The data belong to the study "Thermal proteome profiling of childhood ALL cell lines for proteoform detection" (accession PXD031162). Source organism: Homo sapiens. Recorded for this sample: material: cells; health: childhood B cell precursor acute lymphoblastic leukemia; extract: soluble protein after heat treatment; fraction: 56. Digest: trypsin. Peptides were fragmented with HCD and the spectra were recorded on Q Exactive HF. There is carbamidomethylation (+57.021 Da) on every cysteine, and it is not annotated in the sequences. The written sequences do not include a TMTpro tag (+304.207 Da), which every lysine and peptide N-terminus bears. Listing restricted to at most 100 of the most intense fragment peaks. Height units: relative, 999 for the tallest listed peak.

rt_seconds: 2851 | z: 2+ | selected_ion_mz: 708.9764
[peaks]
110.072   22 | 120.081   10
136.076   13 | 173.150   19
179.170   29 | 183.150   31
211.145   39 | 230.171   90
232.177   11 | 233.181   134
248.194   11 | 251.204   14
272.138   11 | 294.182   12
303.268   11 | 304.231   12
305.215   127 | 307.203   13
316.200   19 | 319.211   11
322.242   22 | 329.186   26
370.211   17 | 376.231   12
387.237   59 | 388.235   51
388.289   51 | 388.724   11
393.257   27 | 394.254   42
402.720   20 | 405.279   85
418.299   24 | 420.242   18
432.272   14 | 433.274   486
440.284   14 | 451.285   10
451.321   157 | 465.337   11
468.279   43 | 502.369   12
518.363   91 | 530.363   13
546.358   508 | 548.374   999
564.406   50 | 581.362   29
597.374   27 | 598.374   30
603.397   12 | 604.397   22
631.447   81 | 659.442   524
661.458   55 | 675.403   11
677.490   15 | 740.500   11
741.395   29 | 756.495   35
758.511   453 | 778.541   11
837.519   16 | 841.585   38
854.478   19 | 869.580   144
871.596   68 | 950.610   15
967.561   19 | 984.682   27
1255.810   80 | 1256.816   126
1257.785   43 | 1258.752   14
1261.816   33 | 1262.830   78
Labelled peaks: y1 at 451.321; y2 at 548.374; y3 at 661.458; y4 at 758.511; y5 at 871.596; y6 at 984.682; b1 at 433.274; b2 at 546.358; b3 at 659.442; b4 at 756.495; b5 at 869.580; y2-H2O at 530.363; y4-H2O at 740.500; a1 at 405.279; a2 at 518.363; a3 at 631.447; a5 at 841.585; LP-CO internal at 183.150; LP internal at 211.145; tag ion at 305.215
Peptide: QLLPLPK
How sure: 70%
Competing matches: QLLPIPK (confidence 30%)